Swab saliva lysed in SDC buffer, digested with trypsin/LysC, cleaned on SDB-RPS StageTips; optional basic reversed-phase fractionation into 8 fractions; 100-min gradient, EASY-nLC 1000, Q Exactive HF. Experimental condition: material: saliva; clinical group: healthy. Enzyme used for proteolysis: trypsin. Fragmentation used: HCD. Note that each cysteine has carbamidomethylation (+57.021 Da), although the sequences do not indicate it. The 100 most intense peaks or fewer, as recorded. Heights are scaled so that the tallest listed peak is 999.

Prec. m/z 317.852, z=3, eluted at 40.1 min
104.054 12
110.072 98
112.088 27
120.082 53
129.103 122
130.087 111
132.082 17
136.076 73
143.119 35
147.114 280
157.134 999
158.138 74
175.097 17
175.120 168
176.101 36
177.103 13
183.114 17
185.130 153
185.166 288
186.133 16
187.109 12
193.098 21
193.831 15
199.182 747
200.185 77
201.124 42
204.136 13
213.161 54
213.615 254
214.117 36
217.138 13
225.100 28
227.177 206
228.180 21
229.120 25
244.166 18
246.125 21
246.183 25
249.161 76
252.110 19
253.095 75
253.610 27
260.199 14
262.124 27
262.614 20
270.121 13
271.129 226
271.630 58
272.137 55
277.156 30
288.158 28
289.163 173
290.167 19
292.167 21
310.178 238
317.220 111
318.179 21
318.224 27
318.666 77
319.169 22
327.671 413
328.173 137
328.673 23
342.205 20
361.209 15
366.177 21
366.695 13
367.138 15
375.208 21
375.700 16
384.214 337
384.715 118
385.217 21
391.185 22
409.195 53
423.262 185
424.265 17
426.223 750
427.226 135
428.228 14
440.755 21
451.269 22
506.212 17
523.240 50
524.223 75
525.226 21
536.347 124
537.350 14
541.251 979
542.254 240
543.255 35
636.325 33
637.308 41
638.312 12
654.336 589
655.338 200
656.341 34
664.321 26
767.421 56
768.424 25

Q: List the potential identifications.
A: ALLLDHNR
Match probability: 0.99

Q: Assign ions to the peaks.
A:
y1+: 175.120
y2+: 289.163
y3+: 426.223
y3++: 213.615
y4+: 541.251
y4++: 271.129
y5+: 654.336
y5++: 327.671
y6+: 767.421
y6++: 384.214
y7++: 440.755
b2+: 185.130
y2-NH3+: 272.137
y3-NH3+: 409.195
y4-H2O+: 523.240
y4-NH3+: 524.223
y4-H2O++: 262.124
y4-NH3++: 262.614
y5-H2O+: 636.325
y5-NH3+: 637.308
y6-H2O++: 375.208
y6-NH3++: 375.700
a2+: 157.134
int(LL-CO): 199.182
int(LD-CO): 201.124
int(DH-CO): 225.100
int(LL): 227.177
int(LD): 229.120
int(HN): 252.110
int(DH): 253.095
int(LLD): 342.205
int(LDH): 366.177
int(DHN): 367.138
Imm-H: 110.072
Imm-R-NH3: 112.088
a2+ M+1: 158.138
b2+ M+1: 186.133
int(LL-CO) M+1: 200.185
y3++ M+1: 214.117
int(LL) M+1: 228.180
y4++ M+1: 271.630
y2+ M+1: 290.167
y5++ M+1: 328.173
y5++ M+2: 328.673
y6++ M+1: 384.715
y6++ M+2: 385.217
y3+ M+1: 427.226
y3+ M+2: 428.228
y4-NH3+ M+1: 525.226
y4+ M+1: 542.254
y4+ M+2: 543.255
y5-NH3+ M+1: 638.312
y5+ M+1: 655.338
y5+ M+2: 656.341
y6+ M+1: 768.424

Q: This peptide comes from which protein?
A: Leucine-rich repeat-containing protein 26 (LRRC26, Q2I0M4), residues 75 to 82.

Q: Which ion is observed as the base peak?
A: The ion a2+ gives the peak at m/z 157.134; it corresponds to the first 2 residues (AL), charge 1+, minus CO.

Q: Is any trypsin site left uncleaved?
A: Missed sites: 0.